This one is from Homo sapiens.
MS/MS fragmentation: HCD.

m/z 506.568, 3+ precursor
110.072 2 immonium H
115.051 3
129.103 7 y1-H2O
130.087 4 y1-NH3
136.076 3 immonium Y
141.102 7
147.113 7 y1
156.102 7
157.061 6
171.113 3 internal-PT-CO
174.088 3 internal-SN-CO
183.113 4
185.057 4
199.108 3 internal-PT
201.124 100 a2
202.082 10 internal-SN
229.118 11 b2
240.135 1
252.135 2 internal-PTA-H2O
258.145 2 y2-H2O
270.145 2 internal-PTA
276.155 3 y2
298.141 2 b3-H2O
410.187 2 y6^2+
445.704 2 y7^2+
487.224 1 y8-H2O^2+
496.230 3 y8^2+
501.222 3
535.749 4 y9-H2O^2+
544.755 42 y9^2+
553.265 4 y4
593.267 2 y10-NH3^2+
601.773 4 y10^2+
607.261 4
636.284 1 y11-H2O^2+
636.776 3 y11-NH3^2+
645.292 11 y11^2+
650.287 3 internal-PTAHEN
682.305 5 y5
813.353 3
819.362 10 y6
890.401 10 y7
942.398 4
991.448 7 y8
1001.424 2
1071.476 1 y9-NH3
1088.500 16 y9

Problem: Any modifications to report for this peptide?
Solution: No, none.

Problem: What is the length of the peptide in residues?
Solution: The peptide is 13 residues long.

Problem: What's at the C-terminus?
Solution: Lysine [K].

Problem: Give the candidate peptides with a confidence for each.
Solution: DISNPTAHENYEK
Certainty: near certain, 99%